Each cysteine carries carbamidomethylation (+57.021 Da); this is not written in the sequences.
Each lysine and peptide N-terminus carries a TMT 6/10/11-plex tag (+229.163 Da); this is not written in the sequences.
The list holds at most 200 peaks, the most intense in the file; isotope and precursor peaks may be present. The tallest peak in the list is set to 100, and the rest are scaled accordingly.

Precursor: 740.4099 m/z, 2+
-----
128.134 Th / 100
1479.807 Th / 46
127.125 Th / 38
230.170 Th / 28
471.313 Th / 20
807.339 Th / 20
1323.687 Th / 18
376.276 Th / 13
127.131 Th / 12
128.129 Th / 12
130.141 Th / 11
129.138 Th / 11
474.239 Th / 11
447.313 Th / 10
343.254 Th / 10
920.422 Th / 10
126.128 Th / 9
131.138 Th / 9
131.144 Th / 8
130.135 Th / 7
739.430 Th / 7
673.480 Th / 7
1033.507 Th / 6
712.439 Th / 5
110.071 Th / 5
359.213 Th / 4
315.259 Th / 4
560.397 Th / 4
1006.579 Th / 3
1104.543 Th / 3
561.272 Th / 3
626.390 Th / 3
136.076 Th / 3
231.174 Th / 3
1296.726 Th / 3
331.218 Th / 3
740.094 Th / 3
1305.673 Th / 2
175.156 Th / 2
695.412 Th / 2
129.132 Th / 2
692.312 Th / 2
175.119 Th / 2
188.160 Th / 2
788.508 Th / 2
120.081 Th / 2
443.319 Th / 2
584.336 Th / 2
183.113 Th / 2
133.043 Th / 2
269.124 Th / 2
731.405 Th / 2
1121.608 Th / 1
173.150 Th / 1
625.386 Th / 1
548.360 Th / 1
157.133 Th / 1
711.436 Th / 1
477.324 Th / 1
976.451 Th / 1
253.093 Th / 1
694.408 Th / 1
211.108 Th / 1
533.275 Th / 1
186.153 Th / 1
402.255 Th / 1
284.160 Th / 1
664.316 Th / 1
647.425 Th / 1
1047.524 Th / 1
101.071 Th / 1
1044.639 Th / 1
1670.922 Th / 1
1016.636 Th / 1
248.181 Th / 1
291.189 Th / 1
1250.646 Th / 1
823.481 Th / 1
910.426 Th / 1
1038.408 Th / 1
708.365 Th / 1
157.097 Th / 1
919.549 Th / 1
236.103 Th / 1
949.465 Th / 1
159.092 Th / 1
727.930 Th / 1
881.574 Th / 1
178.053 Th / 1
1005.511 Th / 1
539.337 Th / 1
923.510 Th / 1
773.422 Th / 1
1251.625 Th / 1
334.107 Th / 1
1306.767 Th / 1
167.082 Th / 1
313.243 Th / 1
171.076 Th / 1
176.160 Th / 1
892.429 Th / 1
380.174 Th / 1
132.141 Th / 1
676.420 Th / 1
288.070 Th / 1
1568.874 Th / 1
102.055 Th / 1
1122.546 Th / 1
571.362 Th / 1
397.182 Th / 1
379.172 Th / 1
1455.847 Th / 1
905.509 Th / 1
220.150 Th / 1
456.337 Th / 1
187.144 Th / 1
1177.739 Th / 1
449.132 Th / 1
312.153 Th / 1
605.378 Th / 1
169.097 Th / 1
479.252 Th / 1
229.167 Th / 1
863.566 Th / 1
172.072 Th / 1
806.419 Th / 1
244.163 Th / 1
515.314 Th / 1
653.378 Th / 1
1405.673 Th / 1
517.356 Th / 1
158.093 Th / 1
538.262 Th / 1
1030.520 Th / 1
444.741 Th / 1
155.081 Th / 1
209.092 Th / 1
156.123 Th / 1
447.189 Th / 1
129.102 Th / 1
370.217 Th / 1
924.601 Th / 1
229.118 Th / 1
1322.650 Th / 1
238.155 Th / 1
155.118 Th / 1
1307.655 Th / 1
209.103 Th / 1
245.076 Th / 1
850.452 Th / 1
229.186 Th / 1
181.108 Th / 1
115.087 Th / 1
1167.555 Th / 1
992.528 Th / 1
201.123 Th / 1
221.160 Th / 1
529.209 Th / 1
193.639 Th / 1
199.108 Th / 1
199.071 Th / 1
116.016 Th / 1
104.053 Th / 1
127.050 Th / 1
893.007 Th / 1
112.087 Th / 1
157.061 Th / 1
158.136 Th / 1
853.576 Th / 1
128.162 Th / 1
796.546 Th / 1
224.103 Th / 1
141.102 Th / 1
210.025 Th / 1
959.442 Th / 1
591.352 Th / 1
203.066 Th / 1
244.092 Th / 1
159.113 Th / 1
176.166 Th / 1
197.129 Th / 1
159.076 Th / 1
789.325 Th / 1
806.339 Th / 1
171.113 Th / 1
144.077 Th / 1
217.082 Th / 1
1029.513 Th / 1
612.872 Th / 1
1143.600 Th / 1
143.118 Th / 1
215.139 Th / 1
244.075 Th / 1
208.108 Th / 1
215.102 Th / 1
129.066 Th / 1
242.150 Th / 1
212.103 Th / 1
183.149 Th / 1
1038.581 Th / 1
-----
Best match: EDSMDLIAK [99%]
Chemical formula: C58[13C]8H112N12[15N]2O21S
Monoisotopic mass: 1478.8056 Da
Mass error: -0.3 ppm
Share of listed intensity explained: 70%
Species: Homo sapiens
Precursor neutral mass: 1478.805 Da
Termini: one end was not made by the enzyme
Peak annotations:
102.055 Imm-E
104.053 Imm-M
126.128 reporter ion
127.125 reporter ion
127.131 reporter ion
128.129 reporter ion
128.134 reporter ion
129.132 reporter ion
129.138 reporter ion
130.135 reporter ion
130.141 reporter ion
131.138 reporter ion
131.144 reporter ion
132.141 reporter ion M+1
230.170 cleaved tag
231.174 cleaved tag M+1
331.218 a1
334.107 internal-DSM
359.213 b1
376.276 y1
447.189 internal-SMDL
447.313 y2
449.132 internal-DSMD
474.239 b2
533.275 a3
560.397 y3
561.272 b3
664.316 a4
673.480 y4
692.312 b4
731.405 precursor-H2O++
788.508 y5
789.325 b5-H2O
807.339 b5
892.429 a6
919.549 y6
920.422 b6
1005.511 a7
1006.579 y7
1033.507 b7
1104.543 b8
1121.608 y8
1479.807 precursor

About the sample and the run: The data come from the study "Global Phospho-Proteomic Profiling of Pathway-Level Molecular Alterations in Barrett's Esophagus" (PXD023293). The specimen is from Homo sapiens. Experimental condition: material: esophageal biopsy; multiplexed: Barrett's esophagus, paired adjacent normal and non-Barrett's control biopsies. Protease for the digest: trypsin. These spectra were measured on Q Exactive HF-X. Multiply charged fragments may be listed at their singly charged m/z, since the data were charge-deconvoluted.